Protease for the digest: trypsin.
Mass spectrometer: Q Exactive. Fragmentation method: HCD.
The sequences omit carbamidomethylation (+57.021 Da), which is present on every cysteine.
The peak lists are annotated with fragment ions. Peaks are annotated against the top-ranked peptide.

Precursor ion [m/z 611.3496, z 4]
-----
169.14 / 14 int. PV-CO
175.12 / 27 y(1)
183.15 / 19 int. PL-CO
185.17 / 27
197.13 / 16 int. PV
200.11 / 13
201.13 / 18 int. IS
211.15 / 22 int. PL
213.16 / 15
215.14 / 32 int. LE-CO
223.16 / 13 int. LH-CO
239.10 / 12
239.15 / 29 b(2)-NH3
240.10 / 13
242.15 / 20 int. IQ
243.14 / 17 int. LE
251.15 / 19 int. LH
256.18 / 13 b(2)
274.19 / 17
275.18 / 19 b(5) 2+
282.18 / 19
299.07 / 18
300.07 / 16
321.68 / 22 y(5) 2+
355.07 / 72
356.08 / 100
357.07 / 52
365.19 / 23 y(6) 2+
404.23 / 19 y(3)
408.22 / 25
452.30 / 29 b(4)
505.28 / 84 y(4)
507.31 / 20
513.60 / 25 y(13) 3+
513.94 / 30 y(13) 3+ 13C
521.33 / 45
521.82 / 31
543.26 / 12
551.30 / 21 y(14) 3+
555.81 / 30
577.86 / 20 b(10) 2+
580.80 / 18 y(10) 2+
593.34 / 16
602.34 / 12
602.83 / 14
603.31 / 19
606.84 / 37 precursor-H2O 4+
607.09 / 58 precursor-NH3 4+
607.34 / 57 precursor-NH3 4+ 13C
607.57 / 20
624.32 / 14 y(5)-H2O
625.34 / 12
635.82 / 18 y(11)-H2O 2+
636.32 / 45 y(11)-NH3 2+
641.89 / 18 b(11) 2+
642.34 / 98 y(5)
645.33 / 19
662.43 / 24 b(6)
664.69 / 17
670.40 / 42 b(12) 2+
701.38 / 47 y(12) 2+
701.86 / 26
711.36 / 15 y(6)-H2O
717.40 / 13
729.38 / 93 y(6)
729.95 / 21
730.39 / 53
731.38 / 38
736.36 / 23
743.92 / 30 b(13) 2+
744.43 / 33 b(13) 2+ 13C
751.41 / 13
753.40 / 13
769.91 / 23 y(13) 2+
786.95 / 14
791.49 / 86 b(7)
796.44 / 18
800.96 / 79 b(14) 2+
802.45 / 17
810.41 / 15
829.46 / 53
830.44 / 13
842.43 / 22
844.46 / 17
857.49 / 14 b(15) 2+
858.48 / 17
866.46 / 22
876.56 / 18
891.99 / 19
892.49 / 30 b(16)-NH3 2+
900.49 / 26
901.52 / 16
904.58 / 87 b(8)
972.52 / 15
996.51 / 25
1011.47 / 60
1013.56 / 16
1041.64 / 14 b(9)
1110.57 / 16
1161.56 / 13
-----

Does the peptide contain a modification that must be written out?
No.

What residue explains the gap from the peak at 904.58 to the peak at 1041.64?
A residue mass of 137.06, that of histidine (H), matches the observed gap of 137.06.

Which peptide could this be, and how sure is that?
VRPVPLELHIQGFNISHTQTR [99%]